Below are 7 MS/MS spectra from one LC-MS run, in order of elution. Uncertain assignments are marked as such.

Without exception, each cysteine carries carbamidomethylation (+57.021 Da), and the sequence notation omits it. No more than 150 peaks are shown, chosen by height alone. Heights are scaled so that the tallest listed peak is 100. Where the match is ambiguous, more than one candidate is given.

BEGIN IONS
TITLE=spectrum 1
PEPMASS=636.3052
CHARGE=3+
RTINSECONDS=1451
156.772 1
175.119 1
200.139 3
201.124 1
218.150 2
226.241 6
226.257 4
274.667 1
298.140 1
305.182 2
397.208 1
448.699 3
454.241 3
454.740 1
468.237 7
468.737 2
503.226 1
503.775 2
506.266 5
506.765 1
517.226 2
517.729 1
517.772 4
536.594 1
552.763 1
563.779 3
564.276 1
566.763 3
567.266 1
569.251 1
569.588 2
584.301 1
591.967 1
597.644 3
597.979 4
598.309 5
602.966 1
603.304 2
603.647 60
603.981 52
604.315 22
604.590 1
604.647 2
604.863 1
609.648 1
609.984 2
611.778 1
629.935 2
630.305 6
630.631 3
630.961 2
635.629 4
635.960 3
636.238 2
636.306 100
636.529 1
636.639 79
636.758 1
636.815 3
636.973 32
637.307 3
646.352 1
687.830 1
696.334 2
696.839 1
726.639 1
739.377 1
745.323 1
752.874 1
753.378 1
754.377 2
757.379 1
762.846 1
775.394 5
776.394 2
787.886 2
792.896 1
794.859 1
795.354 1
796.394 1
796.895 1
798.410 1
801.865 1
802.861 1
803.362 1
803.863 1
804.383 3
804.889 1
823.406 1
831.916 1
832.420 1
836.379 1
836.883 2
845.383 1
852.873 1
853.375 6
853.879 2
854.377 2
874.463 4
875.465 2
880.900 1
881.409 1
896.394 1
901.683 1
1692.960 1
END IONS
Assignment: SLRKS(ph)EDHVENNLSAK
Chance of being right: 0.85
Runners-up: S(ph)LRKSEDHVENNLSAK, probability 0.15
The fragments leave the site open.
Theoretical neutral mass: 1905.8946 Da
Precursor mass error: -0.4 ppm
Cleavages seen: 10 of 15
Neutral mass: 1905.894 Da
Fragment assignments, assuming the first:
y2 218.150
y3 305.182
y6 646.352
y7 775.394
y8 874.463
y9 2+ 506.266
y10 2+ 563.779
b2 201.124
b7 896.394
b7 2+ 448.699
b8 2+ 517.226
b9 2+ 566.763
b12 2+ 745.323
b13 2+ 801.865
b14 2+ 845.383
b15 2+ 880.900
y2-H2O 200.139
y7-H2O 757.379
b7-H3PO4 798.410
b8-H3PO4 2+ 468.237
b9-H3PO4 2+ 517.772
b12-H3PO4 2+ 696.334
b13-H3PO4 2+ 752.874
b14-H3PO4 2+ 796.394
b14-H2O 2+ 836.379
b15-H3PO4 2+ 831.916
precursor-H3PO4 3+ 603.647
precursor-H2O 3+ 630.305
precursor-NH3 3+ 630.631
precursor 3+ 636.306
b8-H3PO4 2+ M+1 468.737
y9 2+ M+1 506.765
b8 2+ M+1 517.729
y10 2+ M+1 564.276
b9 2+ M+1 567.266
precursor-H3PO4 3+ M+1 603.981
precursor-H3PO4 3+ M+2 604.315
precursor-H3PO4 3+ M+3 604.647
precursor-NH3 3+ M+1 630.961
precursor 3+ M+1 636.639
precursor 3+ M+2 636.973
precursor 3+ M+3 637.307
b12-H3PO4 2+ M+1 696.839
b13-H3PO4 2+ M+1 753.378
y7 M+1 776.394
b14-H3PO4 2+ M+1 796.895
b15-H3PO4 2+ M+1 832.420
b14-H2O 2+ M+1 836.883
y8 M+1 875.465
b15 2+ M+1 881.409

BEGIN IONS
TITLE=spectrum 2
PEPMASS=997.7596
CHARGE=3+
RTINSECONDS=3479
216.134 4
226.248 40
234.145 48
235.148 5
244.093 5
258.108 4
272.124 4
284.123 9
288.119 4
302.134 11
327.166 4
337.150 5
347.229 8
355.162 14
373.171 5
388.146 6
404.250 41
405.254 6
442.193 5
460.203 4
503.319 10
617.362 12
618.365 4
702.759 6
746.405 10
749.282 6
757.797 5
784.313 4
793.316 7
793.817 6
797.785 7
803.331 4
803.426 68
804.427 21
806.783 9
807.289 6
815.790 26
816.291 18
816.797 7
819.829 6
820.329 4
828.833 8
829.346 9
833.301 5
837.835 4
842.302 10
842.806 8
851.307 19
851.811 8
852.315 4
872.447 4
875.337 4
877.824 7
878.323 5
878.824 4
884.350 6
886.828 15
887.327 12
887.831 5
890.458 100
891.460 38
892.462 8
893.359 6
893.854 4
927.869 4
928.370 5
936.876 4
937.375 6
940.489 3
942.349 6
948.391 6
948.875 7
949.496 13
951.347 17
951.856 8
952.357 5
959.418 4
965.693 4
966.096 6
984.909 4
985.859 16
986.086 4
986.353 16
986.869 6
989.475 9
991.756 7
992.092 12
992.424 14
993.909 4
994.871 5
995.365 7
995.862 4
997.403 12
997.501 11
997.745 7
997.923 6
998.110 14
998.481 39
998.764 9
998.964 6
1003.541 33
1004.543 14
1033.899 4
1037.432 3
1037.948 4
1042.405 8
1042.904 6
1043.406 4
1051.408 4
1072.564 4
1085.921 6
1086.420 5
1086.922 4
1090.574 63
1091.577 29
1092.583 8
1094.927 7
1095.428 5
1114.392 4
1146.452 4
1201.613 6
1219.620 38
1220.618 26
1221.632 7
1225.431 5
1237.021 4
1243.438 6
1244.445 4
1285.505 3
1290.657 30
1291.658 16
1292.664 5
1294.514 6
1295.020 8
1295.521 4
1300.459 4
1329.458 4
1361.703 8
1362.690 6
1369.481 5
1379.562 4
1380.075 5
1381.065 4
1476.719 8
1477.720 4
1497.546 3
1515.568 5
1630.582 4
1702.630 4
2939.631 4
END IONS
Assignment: EATASS(ph)EKDDEGSQDAAESLSGENVGISK
Chance of being right: 0.90
Runners-up: EATAS(ph)SEKDDEGSQDAAESLSGENVGISK, probability 0.10
The fragments leave the site open.
Theoretical neutral mass: 2990.2514 Da
Precursor mass error: +1.9 ppm
Cleavages seen: 20 of 28
Neutral mass: 2990.257 Da
Fragment assignments, assuming the first:
y2 234.145
y3 347.229
y4 404.250
y5 503.319
y6 617.362
y7 746.405
y8 803.426
y9 890.458
y10 1003.541
y11 1090.574
y12 1219.620
y13 1290.657
y14 1361.703
y15 1476.719
b3 302.134
b4 373.171
b5 460.203
b10 1114.392
b11 1243.438
b12 1300.459
b15 1630.582
b15 2+ 815.790
b16 2+ 851.307
b17 2+ 886.828
b18 2+ 951.347
b19 2+ 994.871
b20 2+ 1051.408
b21 2+ 1094.927
b25 2+ 1294.514
b27 2+ 1379.562
y2-H2O 216.134
y9-H2O 872.447
y11-H2O 1072.564
y12-H2O 1201.613
b3-H2O 284.123
b4-H2O 355.162
b5-H2O 442.193
b11-H2O 1225.431
b13-H2O 1369.481
b14-H2O 1497.546
b15-H2O 2+ 806.783
b16-H2O 2+ 842.302
b17-H3PO4 2+ 837.835
b17-H2O 2+ 877.824
b18-H2O 2+ 942.349
b19-H2O 2+ 985.859
b20-H2O 2+ 1042.405
b21-H2O 2+ 1085.921
b25-H2O 2+ 1285.505
precursor-H2O 3+ 991.756
QD internal 244.093
DAA internal 258.108
AAE internal 272.124
AES internal 288.119
GSQD internal 388.146
y2 M+1 235.148
y4 M+1 405.254
y6 M+1 618.365
y8 M+1 804.427
b15-H2O 2+ M+1 807.289
b15 2+ M+1 816.291
b15 2+ M+2 816.797
b16-H2O 2+ M+1 842.806
b16 2+ M+1 851.811
b16 2+ M+2 852.315
b17-H2O 2+ M+1 878.323
b17-H2O 2+ M+2 878.824
b17 2+ M+1 887.327
b17 2+ M+2 887.831
y9 M+1 891.460
y9 M+2 892.462
b18 2+ M+1 951.856
b18 2+ M+2 952.357
b19-H2O 2+ M+1 986.353
precursor-H2O 3+ M+1 992.092
precursor-H2O 3+ M+2 992.424
b19 2+ M+1 995.365
b19 2+ M+2 995.862
y10 M+1 1004.543
b20-H2O 2+ M+1 1042.904
b20-H2O 2+ M+2 1043.406
b21-H2O 2+ M+1 1086.420
b21-H2O 2+ M+2 1086.922
y11 M+1 1091.577
y11 M+2 1092.583
b21 2+ M+1 1095.428
y12 M+1 1220.618
b11 M+1 1244.445
y13 M+1 1291.658
y13 M+2 1292.664
b25 2+ M+1 1295.020
b25 2+ M+2 1295.521
b27 2+ M+1 1380.075
y15 M+1 1477.720

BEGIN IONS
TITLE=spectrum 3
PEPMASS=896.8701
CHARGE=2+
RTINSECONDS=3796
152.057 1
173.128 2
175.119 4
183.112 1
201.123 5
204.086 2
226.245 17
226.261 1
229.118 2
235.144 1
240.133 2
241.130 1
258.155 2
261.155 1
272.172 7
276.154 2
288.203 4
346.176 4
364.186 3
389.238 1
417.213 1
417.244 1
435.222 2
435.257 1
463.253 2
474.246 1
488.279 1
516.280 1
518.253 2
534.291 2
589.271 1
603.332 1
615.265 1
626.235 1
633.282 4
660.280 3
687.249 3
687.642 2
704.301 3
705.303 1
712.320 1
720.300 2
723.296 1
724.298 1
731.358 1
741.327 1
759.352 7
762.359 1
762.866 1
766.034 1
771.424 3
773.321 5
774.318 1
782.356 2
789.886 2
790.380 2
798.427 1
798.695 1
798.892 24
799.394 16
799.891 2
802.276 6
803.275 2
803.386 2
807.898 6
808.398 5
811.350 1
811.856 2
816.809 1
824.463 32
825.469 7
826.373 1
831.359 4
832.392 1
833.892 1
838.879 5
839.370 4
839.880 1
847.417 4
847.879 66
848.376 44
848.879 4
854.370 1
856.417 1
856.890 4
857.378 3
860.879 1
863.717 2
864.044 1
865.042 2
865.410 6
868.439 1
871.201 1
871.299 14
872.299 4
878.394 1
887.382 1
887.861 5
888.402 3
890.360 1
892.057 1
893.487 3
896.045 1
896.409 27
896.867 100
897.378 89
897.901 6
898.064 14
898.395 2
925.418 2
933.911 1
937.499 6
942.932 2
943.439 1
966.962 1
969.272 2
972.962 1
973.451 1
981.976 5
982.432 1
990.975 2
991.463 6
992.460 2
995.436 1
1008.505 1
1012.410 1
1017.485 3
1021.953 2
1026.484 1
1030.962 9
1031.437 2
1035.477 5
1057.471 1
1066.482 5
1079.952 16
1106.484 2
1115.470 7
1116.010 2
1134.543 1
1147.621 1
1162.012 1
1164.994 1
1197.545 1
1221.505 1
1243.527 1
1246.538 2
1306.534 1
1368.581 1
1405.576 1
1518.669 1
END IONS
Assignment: TRS(ph)FDDS(ph)PPAAAELR
Chance of being right: 0.90
Runners-up: T(ph)RSFDDS(ph)PPAAAELR, probability 0.10
The fragments leave the site open.
Theoretical neutral mass: 1791.7230 Da
Precursor mass error: +1.5 ppm
Cleavages seen: 10 of 14
Neutral mass: 1791.726 Da
Fragment assignments, assuming the first:
y1 175.119
y2 288.203
y3 417.244
y4 488.279
y8 824.463
y9 991.463
y10 1106.484
y11 1221.505
y12 1368.581
b2 258.155
b5 687.249
b6 802.276
b7 969.272
y9-H3PO4 893.487
y9-H2O 973.451
y10-H3PO4 1008.505
b2-NH3 241.130
b4-H3PO4 474.246
b5-H3PO4 589.271
b6-H3PO4 704.301
b7-H3PO4 871.299
precursor-H3PO4 2+ 847.879
precursor-H2O 2+ 887.861
precursor 2+ 896.867
PAA internal 240.133
b6-H3PO4 M+1 705.303
b6 M+1 803.275
y8 M+1 825.469
precursor-H3PO4 2+ M+1 848.376
precursor-H3PO4 2+ M+2 848.879
b7-H3PO4 M+1 872.299
y9 M+1 992.460

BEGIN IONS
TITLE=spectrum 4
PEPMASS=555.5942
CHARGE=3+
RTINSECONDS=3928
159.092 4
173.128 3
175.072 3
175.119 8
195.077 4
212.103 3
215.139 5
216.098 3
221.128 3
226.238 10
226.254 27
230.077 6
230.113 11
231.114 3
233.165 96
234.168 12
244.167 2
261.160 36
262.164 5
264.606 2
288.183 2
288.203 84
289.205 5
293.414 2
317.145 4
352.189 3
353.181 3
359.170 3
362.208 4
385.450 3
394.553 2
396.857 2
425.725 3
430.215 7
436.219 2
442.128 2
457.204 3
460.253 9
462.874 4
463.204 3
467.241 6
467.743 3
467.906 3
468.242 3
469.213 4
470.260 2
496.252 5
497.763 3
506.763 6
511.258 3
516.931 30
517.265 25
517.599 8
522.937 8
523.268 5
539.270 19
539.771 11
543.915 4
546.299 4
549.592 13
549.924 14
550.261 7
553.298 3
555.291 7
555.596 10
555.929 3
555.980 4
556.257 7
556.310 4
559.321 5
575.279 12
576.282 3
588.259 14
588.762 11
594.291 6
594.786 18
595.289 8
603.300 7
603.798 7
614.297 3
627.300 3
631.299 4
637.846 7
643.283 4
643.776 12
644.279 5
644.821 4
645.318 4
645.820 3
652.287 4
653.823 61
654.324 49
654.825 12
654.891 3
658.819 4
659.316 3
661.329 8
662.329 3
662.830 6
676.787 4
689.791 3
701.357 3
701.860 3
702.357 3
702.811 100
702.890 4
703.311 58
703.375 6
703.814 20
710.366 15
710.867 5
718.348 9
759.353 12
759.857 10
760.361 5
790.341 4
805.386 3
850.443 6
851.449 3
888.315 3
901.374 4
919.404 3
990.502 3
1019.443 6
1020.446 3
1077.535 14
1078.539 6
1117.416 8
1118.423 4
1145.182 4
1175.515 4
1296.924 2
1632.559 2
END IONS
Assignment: FLTQSGT(ph)FKDGDLR
Chance of being right: 0.55
Runners-up: FLTQS(ph)GTFKDGDLR, probability 0.40
The fragments leave the site open.
Neutral mass: 1663.761 Da
Fragment assignments, assuming the first:
y1 175.119
y2 288.203
y4 460.253
y5 575.279
y6 703.375
y6 2+ 352.189
y7 850.443
y7 2+ 425.725
y10 1175.515
y10 2+ 588.259
y11 2+ 652.287
y12 2+ 702.811
y13 2+ 759.353
b2 261.160
b3 362.208
y8-H3PO4 2+ 467.241
y9-H3PO4 990.502
y10-H3PO4 1077.535
y10-H3PO4 2+ 539.270
y11-H3PO4 2+ 603.300
y11-H2O 2+ 643.283
y11-NH3 2+ 643.776
y12-H3PO4 2+ 653.823
y13-H3PO4 2+ 710.366
a2 233.165
precursor-H3PO4 3+ 522.937
precursor-H2O 3+ 549.592
precursor 3+ 555.596
TQ-H2O internal 212.103
LT internal 215.139
QS internal 216.098
TQ internal 230.113
TQS internal 317.145
TQ internal M+1 231.114
a2 M+1 234.168
b2 M+1 262.164
y2 M+1 289.205
y8-H3PO4 2+ M+1 467.743
precursor-H3PO4 3+ M+1 523.268
y10-H3PO4 2+ M+1 539.771
precursor-H2O 3+ M+1 549.924
precursor-H2O 3+ M+2 550.261
precursor 3+ M+1 555.929
y5 M+1 576.282
y10 2+ M+1 588.762
y11-H3PO4 2+ M+1 603.798
y11-NH3 2+ M+1 644.279
y12-H3PO4 2+ M+1 654.324
y12-H3PO4 2+ M+2 654.825
y12 2+ M+1 703.311
y12 2+ M+2 703.814
y13-H3PO4 2+ M+1 710.867
y13 2+ M+1 759.857
y13 2+ M+2 760.361
y7 M+1 851.449
y10-H3PO4 M+1 1078.539

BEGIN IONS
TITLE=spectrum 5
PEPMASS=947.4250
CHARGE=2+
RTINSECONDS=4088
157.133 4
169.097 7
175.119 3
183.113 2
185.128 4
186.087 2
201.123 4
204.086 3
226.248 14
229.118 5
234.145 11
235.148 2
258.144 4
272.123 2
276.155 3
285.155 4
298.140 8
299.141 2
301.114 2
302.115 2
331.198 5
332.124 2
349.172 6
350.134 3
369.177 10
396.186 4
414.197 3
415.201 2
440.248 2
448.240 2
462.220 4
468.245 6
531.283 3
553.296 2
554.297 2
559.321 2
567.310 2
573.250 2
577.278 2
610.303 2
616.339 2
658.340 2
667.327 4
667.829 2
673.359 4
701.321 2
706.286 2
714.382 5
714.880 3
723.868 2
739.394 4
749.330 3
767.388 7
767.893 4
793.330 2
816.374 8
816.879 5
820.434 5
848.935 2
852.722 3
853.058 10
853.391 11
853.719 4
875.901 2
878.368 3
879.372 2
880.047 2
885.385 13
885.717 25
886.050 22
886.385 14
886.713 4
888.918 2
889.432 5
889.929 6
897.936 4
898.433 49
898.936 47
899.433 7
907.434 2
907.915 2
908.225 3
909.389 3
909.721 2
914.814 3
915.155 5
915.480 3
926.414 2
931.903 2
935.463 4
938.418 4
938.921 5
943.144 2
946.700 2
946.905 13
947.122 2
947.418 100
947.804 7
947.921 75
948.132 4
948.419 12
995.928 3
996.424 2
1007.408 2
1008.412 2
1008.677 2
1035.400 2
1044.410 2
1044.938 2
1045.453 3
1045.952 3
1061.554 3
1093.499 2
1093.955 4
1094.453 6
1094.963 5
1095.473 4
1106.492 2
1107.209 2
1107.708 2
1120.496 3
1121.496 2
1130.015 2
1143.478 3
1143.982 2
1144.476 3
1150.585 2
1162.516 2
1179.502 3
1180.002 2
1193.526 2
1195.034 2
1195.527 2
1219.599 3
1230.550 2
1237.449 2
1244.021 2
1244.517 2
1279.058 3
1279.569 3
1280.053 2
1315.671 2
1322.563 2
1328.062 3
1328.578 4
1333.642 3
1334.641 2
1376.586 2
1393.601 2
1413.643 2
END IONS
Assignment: FDSINS(ph)SKDFGGPSLSR
Chance of being right: 0.65
Runners-up: FDSINSS(ph)KDFGGPSLSR, probability 0.30
The fragments leave the site open.
Neutral mass: 1892.835 Da
Fragment assignments, assuming the first:
y1 175.119
y5 559.321
y6 616.339
y7 673.359
y8 820.434
y9 935.463
y11 1150.585
y15 2+ 816.374
b3 350.134
y12-H3PO4 1219.599
y12-H3PO4 2+ 610.303
y13-H3PO4 1333.642
y13-H3PO4 2+ 667.327
y14-H3PO4 2+ 723.868
y15-H3PO4 2+ 767.388
b3-H2O 332.124
precursor-H3PO4 2+ 898.433
precursor-H2O 2+ 938.418
precursor-NH3 2+ 938.921
precursor 2+ 947.418
y13-H3PO4 2+ M+1 667.829
y15-H3PO4 2+ M+1 767.893
y15 2+ M+1 816.879
precursor-H3PO4 2+ M+1 898.936
precursor-H3PO4 2+ M+2 899.433
precursor 2+ M+1 947.921
precursor 2+ M+2 948.419
y13-H3PO4 M+1 1334.641

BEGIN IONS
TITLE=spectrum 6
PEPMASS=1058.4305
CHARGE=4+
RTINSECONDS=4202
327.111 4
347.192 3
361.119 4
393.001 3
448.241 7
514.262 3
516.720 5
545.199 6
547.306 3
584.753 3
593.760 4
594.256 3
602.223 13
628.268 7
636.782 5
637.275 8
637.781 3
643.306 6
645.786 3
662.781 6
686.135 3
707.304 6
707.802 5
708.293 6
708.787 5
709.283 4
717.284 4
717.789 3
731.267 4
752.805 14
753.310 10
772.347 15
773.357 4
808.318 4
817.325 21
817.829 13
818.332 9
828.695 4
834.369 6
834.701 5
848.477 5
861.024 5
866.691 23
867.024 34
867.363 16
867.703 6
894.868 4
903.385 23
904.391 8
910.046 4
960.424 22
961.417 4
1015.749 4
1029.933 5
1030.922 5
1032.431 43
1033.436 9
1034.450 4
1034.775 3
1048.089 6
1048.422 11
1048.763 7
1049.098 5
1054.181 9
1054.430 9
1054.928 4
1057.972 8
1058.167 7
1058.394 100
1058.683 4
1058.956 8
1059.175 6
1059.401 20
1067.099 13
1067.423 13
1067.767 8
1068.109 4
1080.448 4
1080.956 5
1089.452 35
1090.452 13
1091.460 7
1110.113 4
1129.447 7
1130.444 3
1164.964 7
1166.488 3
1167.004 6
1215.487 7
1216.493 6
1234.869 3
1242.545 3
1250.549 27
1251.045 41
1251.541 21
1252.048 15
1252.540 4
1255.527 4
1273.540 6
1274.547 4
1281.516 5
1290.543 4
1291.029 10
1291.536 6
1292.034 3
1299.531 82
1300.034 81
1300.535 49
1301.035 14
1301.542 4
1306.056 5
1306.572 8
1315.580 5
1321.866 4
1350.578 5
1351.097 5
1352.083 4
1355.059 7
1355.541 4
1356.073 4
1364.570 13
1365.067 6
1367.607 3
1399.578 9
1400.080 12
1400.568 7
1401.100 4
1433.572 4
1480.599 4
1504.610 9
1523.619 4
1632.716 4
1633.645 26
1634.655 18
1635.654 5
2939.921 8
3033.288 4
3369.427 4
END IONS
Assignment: RVEEEEMEGPSCAEPATAVES(ph)DDHQCEDDSTLVTEAK
Chance of being right: 0.98
Theoretical neutral mass: 4229.6872 Da
Precursor mass error: +1.3 ppm
Cleavages seen: 20 of 36
Neutral mass: 4229.693 Da
Fragment assignments:
y3 347.192
y4 448.241
y5 547.306
y8 848.477
y12 1367.607
y14 1632.716
y19 2+ 1129.447
y20 2+ 1164.964
y21 2+ 1215.487
y23 2+ 1299.531
y23 3+ 866.691
y25 2+ 1399.578
y27 3+ 1015.749
y28 3+ 1048.089
y29 3+ 1067.099
y30 3+ 1110.113
b4 514.262
b5 643.306
b6 772.347
b7 903.385
b8 1032.431
b8 2+ 516.720
b9 1089.452
b10 2+ 593.760
b11 1273.540
b11 2+ 637.275
b12 1433.572
b12 2+ 717.284
b13 1504.610
b13 2+ 752.805
b14 1633.645
b14 2+ 817.325
y12-NH3 1350.578
y18-H3PO4 2+ 1030.922
y19-H3PO4 2+ 1080.448
y21-H3PO4 2+ 1166.488
y23-H3PO4 2+ 1250.549
y23-H2O 2+ 1290.543
y23-NH3 2+ 1291.029
y24-H2O 2+ 1355.059
y24-NH3 2+ 1355.541
b10-H2O 2+ 584.753
b11-H2O 1255.527
b11-H2O 2+ 628.268
b14-H2O 2+ 808.318
precursor-NH3 4+ 1054.181
CAE internal 361.119
PSCAE internal 545.199
b10 2+ M+1 594.256
b11 2+ M+1 637.781
b12 2+ M+1 717.789
b13 2+ M+1 753.310
b6 M+1 773.357
b14 2+ M+1 817.829
b14 2+ M+2 818.332
y23 3+ M+1 867.024
y23 3+ M+2 867.363
y23 3+ M+3 867.703
b7 M+1 904.391
b8 M+1 1033.436
y28 3+ M+1 1048.422
y28 3+ M+2 1048.763
y28 3+ M+3 1049.098
precursor-NH3 4+ M+1 1054.430
y19-H3PO4 2+ M+1 1080.956
b9 M+1 1090.452
b9 M+2 1091.460
y23-H3PO4 2+ M+1 1251.045
y23-H3PO4 2+ M+2 1251.541
y23-H3PO4 2+ M+3 1252.048
b11 M+1 1274.547
y23-NH3 2+ M+1 1291.536
y23-NH3 2+ M+2 1292.034
y23 2+ M+1 1300.034
y23 2+ M+2 1300.535
y23 2+ M+3 1301.035
y25 2+ M+1 1400.080
b14 M+1 1634.655
b14 M+2 1635.654

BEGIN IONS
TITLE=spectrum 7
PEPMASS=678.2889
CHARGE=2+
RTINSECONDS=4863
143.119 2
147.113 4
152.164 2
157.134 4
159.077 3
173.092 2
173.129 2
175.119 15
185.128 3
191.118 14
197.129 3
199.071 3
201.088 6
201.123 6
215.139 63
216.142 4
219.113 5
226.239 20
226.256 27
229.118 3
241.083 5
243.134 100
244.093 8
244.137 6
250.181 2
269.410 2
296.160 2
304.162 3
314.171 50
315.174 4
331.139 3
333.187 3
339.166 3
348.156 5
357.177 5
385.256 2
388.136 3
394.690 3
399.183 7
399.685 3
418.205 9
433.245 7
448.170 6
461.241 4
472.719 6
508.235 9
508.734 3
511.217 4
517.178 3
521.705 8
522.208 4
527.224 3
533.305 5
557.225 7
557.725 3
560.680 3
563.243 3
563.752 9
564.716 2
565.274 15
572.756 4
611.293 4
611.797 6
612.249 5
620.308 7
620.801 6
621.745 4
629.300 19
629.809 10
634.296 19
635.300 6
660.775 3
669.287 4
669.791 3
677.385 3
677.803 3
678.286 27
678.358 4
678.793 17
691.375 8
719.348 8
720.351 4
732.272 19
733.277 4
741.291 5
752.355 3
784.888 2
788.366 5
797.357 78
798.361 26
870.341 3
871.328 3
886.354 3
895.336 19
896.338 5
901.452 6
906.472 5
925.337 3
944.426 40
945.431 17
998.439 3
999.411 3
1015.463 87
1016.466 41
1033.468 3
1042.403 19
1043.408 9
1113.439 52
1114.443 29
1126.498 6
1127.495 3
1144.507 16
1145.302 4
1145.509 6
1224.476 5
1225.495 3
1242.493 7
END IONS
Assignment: IEAFYS(ph)FNER
Chance of being right: 0.99
Theoretical neutral mass: 1354.5595 Da
Precursor mass error: +2.8 ppm
Cleavages seen: 9 of 9
Neutral mass: 1354.563 Da
Fragment assignments:
y1 175.119
y2 304.162
y3 418.205
y4 565.274
y5 732.272
y6 895.336
y6 2+ 448.170
y7 1042.403
y7 2+ 521.705
y8 1113.439
y8 2+ 557.225
y9 1242.493
y9 2+ 621.745
b2 243.134
b3 314.171
b4 461.241
y5-H3PO4 634.296
y6-H3PO4 797.357
y6-H3PO4 2+ 399.183
y7-H3PO4 944.426
y7-H3PO4 2+ 472.719
y8-H3PO4 1015.463
y8-H3PO4 2+ 508.235
y9-H3PO4 1144.507
y9-H2O 1224.476
y9-H3PO4 2+ 572.756
b3-H2O 296.160
a2 215.139
a4 433.245
precursor-H3PO4 2+ 629.300
precursor-H2O 2+ 669.287
precursor 2+ 678.286
EA-CO internal 173.092
AF-CO internal 191.118
EA internal 201.088
AF internal 219.113
NE internal 244.093
EAF internal 348.156
EAFY internal 511.217
a2 M+1 216.142
b2 M+1 244.137
b3 M+1 315.174
y6-H3PO4 2+ M+1 399.685
y8-H3PO4 2+ M+1 508.734
y7 2+ M+1 522.208
y8 2+ M+1 557.725
y5-H3PO4 M+1 635.300
precursor-H2O 2+ M+1 669.791
precursor 2+ M+1 678.793
y5 M+1 733.277
y6-H3PO4 M+1 798.361
y6 M+1 896.338
y7-H3PO4 M+1 945.431
y8-H3PO4 M+1 1016.466
y7 M+1 1043.408
y8 M+1 1114.443
y9-H3PO4 M+1 1145.509

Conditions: The sample under study is from Arabidopsis thaliana. Conditions of this sample: strain: Col-0; genotype: wild type; material: root; treatment: abscisic acid (ABA); dose: 50 µM; time: 0 min; extract: phosphopeptide enrichment (HAMMOC). The protease here was trypsin. For these measurements the instrument was Q Exactive and fragmentation was done by HCD.